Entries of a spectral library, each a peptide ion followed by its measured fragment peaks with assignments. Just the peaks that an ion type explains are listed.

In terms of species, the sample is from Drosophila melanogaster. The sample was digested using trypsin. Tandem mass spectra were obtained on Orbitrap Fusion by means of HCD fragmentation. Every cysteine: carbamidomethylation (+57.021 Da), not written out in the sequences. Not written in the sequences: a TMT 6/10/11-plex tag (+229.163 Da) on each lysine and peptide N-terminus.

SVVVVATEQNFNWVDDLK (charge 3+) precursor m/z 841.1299
120.081 47 imm F
159.092 40 imm W
230.170 88 intact tag
376.275 85 y1
416.271 19 b2
489.360 28 y2
515.339 48 b3
604.389 31 y3
614.407 100 b4
713.478 63 b5
784.513 25 b6
818.479 27 y5
Conf.: 0.99

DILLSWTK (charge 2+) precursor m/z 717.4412
159.092 9 imm W
227.176 4 int(IL)
230.170 92 intact tag
345.197 100 b1
376.275 43 y1
430.286 36 a2
458.281 58 b2
477.323 31 y2
543.372 14 a3
571.365 72 b3
656.455 6 a4
663.402 21 y3
684.449 40 b4
708.435 7 p-18^2
732.424 5 y4-18
750.435 53 y4
753.472 13 b5-18
771.481 30 b5
863.519 29 y5
929.567 7 a6
939.551 7 b6-18
957.562 9 b6
976.602 22 y6
1089.692 7 y7
Conf.: 0.99

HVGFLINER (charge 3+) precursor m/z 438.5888
110.071 14 imm H
120.081 100 imm F
175.119 35 y1
184.118 12 b1^2
216.098 11 int(NE-28)
230.170 58 intact tag
244.093 8 int(NE)
262.163 17 b3^2
339.233 18 a1
367.229 67 b1
401.178 13 y3-17
418.203 35 y3
523.319 38 b3
531.287 49 y4
644.370 8 y5
670.388 16 b4
Conf.: 0.99

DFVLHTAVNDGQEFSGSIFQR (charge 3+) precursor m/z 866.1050
110.071 94 imm H
120.081 18 imm F
158.092 10 y1-17
175.119 34 y1
230.169 66 intact tag
421.242 23 b5^2
462.760 55 b6-18^2
471.764 16 b6^2
492.267 17 b2
591.333 49 b3
704.417 100 b4
794.417 21 y7
1070.527 18 y9
1255.607 36 y11
1370.637 15 y12
1484.677 12 y13
Conf.: 0.99

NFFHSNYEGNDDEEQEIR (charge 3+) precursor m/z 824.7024
110.071 100 imm H
120.081 23 imm F
136.076 9 imm Y
175.119 30 y1
230.170 30 intact tag
288.202 14 y2
344.214 13 b1
388.209 38 b4^2
422.720 14 b5-18^2
431.724 10 b5^2
463.285 11 a2
479.742 21 b6-18^2
488.746 11 b6^2
491.281 35 b2
545.302 11 y4
570.278 9 b7^2
638.350 61 b3
803.389 18 y6
918.416 11 y7
1033.445 10 y8
1333.540 10 y11
Conf.: 0.99

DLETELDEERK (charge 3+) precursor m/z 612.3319
201.123 7 int(LD-28)
229.118 7 int(LD)
230.169 100 intact tag
231.097 9 int(ET)
243.133 6 int(LE)
258.178 6 y2-17^2
266.691 21 y2^2
331.213 45 y3^2
345.196 46 b1
376.275 41 y1
386.729 8 y4-18^2
395.734 79 y4^2
430.286 11 a2
453.248 6 y5^2
458.281 26 b2
509.789 25 y6^2
515.350 18 y2-17
559.328 10 a3
587.323 52 b3
624.834 20 y8^2
644.391 18 y3-17
670.360 18 b4-18
688.371 35 b4
689.354 9 y9^2
730.356 6 b10^2
745.897 37 y10^2
773.436 14 y4-17
789.418 19 a5
790.465 7 y4
799.402 9 b5-18
817.413 70 b5
888.462 21 y5-17
905.487 7 y5
930.497 13 b6
1001.552 6 y6-17
1018.572 8 y6
1045.524 52 b7
1174.567 11 b8
1248.660 11 y8
Conf.: 0.99